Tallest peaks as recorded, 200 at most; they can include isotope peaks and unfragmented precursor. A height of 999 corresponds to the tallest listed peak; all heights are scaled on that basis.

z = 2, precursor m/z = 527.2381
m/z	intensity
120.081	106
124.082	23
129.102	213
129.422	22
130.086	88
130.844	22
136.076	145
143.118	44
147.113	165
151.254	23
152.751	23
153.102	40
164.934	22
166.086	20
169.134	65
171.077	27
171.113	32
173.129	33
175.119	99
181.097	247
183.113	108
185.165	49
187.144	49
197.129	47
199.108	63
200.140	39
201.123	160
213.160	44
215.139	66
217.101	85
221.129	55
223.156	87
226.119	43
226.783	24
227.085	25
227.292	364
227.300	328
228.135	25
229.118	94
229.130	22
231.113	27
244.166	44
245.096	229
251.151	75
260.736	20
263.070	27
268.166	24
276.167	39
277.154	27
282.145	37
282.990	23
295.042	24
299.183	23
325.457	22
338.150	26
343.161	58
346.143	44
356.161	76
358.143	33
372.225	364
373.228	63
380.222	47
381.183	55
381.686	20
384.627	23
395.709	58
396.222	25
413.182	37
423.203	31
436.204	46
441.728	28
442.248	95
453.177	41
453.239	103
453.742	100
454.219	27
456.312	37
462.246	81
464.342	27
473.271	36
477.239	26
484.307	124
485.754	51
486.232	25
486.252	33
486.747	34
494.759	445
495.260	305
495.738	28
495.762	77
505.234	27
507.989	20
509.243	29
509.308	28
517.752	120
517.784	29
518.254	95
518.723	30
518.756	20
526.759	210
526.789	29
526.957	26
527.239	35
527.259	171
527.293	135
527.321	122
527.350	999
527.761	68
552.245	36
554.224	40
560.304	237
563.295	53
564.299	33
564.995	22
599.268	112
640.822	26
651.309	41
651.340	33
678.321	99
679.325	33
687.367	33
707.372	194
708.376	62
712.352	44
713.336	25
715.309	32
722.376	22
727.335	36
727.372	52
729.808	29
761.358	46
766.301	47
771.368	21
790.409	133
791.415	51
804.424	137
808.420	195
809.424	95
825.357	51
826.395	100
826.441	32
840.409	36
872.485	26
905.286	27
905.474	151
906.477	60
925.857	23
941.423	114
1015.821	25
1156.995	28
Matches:
#1 EVM[Oxidation]DTWTR, 90%
Modifications: oxidation on M3; Monoisotopic mass: 1052.4597 Da; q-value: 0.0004; Source protein: Glutamyl aminopeptidase (ENPEP, Q07075); Residues: 533-540; Protein's organism: Homo sapiens
Labelled peaks: y1 = 175.12; y2 = 276.17; y3 = 462.25; y4 = 563.30; y5 = 678.32; y6 = 825.36; y6++ = 413.18; b2 = 229.12; y6-CH4SO = 761.36; y6-CH4SO++ = 381.18; b3-H2O = 358.14; a2 = 201.12; p-NH3++ = 518.72; p++ = 527.24; y6-CH4SO++ M+1 = 381.69; y4 M+1 = 564.30; y5 M+1 = 679.33
Another precursor seems to contribute: LDNIYSSDK (2+, m/z 527.76): y1 = 147.11; b3 = 343.16; y4 = 436.20; y5 = 599.27; y6 = 712.35; y7 = 826.40; y8 = 941.42

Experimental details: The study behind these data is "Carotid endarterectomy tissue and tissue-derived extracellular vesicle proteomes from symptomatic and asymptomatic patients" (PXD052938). Sample species: Homo sapiens. Protease used: trypsin. Instrument: Orbitrap Exploris 480, HCD.